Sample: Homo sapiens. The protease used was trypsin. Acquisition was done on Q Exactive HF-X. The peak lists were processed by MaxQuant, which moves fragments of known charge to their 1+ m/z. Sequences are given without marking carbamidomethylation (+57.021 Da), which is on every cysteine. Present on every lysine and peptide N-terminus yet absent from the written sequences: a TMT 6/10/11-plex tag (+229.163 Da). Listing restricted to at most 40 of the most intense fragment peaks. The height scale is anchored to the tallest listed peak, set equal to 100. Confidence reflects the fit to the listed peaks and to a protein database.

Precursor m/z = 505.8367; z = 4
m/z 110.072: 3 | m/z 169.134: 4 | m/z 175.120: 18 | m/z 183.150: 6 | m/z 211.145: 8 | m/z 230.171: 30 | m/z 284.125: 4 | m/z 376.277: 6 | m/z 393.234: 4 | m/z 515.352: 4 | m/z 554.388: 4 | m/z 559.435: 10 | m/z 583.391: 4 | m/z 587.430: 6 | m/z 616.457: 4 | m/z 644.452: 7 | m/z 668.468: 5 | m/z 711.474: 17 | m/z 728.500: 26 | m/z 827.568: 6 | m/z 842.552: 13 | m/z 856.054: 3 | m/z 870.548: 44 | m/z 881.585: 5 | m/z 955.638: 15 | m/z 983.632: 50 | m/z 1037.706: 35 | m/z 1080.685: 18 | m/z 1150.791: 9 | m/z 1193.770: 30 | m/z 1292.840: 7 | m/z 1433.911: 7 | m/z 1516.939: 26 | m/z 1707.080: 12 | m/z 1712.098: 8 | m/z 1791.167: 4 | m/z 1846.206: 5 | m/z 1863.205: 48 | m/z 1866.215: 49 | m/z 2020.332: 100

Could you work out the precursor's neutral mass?
(m/z − 1.00728) × 4 = 2019.318 Da.

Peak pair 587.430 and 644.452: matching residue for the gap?
Taking the difference yields 57.022, in agreement with glycine (G), residue mass 57.021.

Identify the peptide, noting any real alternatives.
KGPELPLVPVKR, very high

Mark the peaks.
175.120 y1 +R | 728.500 y4 +PVK | 827.568 y5 +V | 1037.706 y7 +PL | 1150.791 y8 +L | 1433.911 y11 +GPE | 587.430 b1 +K | 644.452 b2 +G | 870.548 b4 +PE | 983.632 b5 +L | 1080.685 b6 +P | 1193.770 b7 +L | 1292.840 b8 +V | 1846.206 b11 +PVK | 515.352 y2-NH3 | 711.474 y4-NH3 | 559.435 a1 | 616.457 a2 | 842.552 a4 | 955.638 a5 | 2020.332 parent | 183.150 internal-LP-CO | 211.145 internal-LP | 284.125 internal-GPE | 554.388 internal-PVK | 230.171 intact tag

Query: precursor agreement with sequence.
The theoretical m/z is 505.8367, which gives an error of 0.0 ppm.

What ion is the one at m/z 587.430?
Ion b1 is the peak at m/z 587.430: the first residue (K), charge 1+.

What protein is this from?
U5 small nuclear ribonucleoprotein 40 kDa protein (SNRNP40, Q96DI7), residues 8 to 19.

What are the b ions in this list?
b1, b2, b4, b5, b6, b7, b8 and b11.